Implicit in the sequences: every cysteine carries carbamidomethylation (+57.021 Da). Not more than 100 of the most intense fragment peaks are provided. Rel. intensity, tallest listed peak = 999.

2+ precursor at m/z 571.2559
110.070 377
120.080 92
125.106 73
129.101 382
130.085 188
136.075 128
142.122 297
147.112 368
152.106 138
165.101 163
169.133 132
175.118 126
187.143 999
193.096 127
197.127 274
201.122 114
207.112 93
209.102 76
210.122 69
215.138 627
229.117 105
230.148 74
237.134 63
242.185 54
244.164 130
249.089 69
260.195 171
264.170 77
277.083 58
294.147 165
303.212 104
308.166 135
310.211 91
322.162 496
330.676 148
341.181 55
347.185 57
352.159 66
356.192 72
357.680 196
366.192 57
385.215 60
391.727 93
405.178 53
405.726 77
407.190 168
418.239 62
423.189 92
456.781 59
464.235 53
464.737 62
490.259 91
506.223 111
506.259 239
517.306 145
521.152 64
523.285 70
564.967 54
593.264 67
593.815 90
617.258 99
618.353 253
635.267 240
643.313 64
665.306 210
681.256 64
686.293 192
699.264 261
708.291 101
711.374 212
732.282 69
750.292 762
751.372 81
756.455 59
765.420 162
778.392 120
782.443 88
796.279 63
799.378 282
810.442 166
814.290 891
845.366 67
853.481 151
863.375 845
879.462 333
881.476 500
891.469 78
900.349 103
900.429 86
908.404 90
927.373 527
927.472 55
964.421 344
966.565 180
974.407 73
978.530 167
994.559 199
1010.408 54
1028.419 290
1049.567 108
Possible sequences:
1. LTIDEM[Oxidation]EM[Oxidation]K (99%)
Modifications: oxidation on M6 and oxidation on M8
Chemical formula: C46H80N10O19S2
Error: -6.1 ppm
Matched intensity: 44%
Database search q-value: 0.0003
Species: Flavobacterium johnsoniae
Stretches of unproven order: E5-M6
Peak identities: 129.10 [y1-H2O], 130.09 [y1-NH3], 147.11 [y1], 187.14 [a2], 197.13 [b2-H2O], 215.14 [b2], 230.15 [y2-CH4SO], 294.15 [y2], 310.21 [b3-H2O], 405.18 [y3-H2O], 423.19 [y3], 506.22 [y4-CH4SO], 521.15 [int. DEM[Oxidation]E], 635.27 [y5-CH4SO], 681.26 [y5-H2O], 699.26 [y5], 750.29 [y6-CH4SO], 796.28 [y6-H2O], 814.29 [y6], 863.38 [y7-CH4SO], 927.37 [y7], 964.42 [y8-CH4SO], 1010.41 [y8-H2O], 1028.42 [y8]
Another precursor seems to contribute: LDRPTQVALK (2+), giving 229.12 [b2], 260.20 [y2], 385.22 [b3], 711.37 [b6], 756.46 [y7], 810.44 [b7], 881.48 [b8], 994.56 [b9]

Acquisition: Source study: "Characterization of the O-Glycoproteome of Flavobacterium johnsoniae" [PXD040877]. The sample was prepared from Flavobacterium johnsoniae UW101. The sample: strain: UW101; material: soluble fraction; extract: SDS-PAGE gel bands, trypsin digest. The protein sample was treated with trypsin for digestion. Instrument of acquisition: Orbitrap Fusion Lumos.